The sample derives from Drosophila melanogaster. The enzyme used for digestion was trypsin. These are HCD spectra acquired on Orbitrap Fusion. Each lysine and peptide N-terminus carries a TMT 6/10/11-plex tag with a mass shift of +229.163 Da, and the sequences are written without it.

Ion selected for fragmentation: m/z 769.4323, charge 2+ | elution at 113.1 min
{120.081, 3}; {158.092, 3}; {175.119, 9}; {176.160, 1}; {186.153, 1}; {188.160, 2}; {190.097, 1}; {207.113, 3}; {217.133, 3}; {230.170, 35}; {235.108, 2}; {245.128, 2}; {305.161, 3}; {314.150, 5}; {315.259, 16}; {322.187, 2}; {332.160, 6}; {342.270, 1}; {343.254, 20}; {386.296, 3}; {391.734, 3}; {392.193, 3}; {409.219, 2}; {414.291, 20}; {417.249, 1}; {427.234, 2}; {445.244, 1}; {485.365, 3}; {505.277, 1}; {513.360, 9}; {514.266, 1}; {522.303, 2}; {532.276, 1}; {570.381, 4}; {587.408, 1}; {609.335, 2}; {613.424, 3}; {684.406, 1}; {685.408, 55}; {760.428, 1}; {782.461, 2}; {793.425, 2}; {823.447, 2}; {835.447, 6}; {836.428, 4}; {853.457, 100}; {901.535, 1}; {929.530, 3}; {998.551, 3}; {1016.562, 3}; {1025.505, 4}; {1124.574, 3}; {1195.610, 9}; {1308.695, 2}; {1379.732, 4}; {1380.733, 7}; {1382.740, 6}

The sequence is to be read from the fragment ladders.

Charge 2+ and m/z 769.4323 put the neutral mass of the precursor at 1536.850 Da.

y series read C-terminus first; origin at water plus a proton (19.018):
y1 175.119: +156.101 = R
y2 322.187: +147.068 = F
y3 409.219: +87.032 = S
y4 522.303: +113.084 = L/I
y5 609.335: +87.032 = S
y7 853.457: +244.122 = possibly F + P, or L/I + M (order not shown)
y9 1025.505: +172.048 = possibly D + G (order not shown)
y10 1124.574: +99.069 = V
y11 1195.610: +71.036 = A
Last y ion to whole peptide (MH+): 342.25 = L/I with the terminal +229.16

The b-ion series, read from the N-terminus, with a start of 1.007 (one proton):
b1 343.254: +342.247 = L/I with the terminal +229.16
b2 414.291: +71.037 = A
b3 513.360: +99.069 = V
b4 570.381: +57.021 = G
b5 685.408: +115.027 = D
b6 782.461: +97.053 = P
b7 929.530: +147.069 = F
b8 1016.562: +87.032 = S

For the matched peptide, IAVGDPFSLSFR, the calculated mass is 1536.850 Da. Telling L from I takes more than these masses.

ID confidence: 0.99
Assignments: 120.081 [immonium F]; 158.092 [y1-NH3]; 175.119 [y1]; 207.113 [int(FS-CO)]; 217.133 [int(PF-CO)]; 230.170 [cleaved tag]; 235.108 [int(FS)]; 245.128 [int(PF)]; 305.161 [y2-NH3]; 314.150 [int(PFS-H2O)]; 315.259 [a1]; 322.187 [y2]; 332.160 [int(PFS)]; 343.254 [b1]; 386.296 [a2]; 392.193 [y3-NH3]; 409.219 [y3]; 414.291 [b2]; 427.234 [y7++]; 445.244 [int(PFSL)]; 485.365 [a3]; 505.277 [y4-NH3]; 513.360 [b3]; 522.303 [y4]; 532.276 [int(PFSLS)]; 570.381 [b4]; 609.335 [y5]; 685.408 [b5]; 760.428 [parent-H2O++]; 782.461 [b6]; 835.447 [y7-H2O]; 836.428 [y7-NH3]; 853.457 [y7]; 901.535 [a7]; 929.530 [b7]; 998.551 [b8-H2O]; 1016.562 [b8]; 1025.505 [y9]; 1124.574 [y10]; 1195.610 [y11]